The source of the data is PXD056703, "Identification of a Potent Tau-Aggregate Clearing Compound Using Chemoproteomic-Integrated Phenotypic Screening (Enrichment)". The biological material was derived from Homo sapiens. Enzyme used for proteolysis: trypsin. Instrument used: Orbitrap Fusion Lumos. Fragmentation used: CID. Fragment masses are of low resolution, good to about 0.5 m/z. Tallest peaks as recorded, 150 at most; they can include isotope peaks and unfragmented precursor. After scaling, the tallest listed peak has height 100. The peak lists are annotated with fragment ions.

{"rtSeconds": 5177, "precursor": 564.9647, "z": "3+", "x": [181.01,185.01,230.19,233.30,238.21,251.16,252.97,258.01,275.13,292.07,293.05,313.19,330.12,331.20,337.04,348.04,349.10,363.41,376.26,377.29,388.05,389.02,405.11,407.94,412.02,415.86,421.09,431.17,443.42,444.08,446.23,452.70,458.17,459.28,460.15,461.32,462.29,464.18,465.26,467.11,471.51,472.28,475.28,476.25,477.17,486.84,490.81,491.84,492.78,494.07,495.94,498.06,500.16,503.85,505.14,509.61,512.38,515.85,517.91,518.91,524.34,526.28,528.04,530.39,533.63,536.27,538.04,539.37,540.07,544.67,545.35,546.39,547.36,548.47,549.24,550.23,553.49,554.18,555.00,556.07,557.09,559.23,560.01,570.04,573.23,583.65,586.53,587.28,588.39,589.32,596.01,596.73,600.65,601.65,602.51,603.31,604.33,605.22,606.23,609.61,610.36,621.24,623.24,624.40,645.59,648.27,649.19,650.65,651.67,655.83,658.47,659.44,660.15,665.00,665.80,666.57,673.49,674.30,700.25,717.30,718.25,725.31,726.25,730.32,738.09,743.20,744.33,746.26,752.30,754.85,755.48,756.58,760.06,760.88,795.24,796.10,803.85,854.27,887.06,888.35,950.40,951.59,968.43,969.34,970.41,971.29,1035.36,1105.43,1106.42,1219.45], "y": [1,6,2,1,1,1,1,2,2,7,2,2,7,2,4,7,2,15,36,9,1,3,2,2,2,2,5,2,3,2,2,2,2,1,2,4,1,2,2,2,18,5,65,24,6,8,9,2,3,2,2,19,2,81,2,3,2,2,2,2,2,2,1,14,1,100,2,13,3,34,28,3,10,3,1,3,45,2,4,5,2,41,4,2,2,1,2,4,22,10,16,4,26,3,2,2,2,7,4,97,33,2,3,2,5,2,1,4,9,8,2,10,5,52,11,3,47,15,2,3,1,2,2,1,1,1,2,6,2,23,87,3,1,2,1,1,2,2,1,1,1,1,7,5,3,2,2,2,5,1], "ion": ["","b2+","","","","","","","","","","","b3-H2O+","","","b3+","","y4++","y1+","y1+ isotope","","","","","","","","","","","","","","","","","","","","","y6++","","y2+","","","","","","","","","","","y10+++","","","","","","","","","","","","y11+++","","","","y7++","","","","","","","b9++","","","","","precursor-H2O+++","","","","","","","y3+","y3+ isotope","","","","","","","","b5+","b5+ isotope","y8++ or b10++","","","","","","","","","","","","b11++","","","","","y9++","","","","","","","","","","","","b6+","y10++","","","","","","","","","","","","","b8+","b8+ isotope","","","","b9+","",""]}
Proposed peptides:
1. SPYQEFTDHLVK[TMT6plex]	confident, 99%
Modifications: a TMT 6/10/11-plex tag on K12
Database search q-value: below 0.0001
Species: Homo sapiens
Measured neutral mass: 1691.872 Da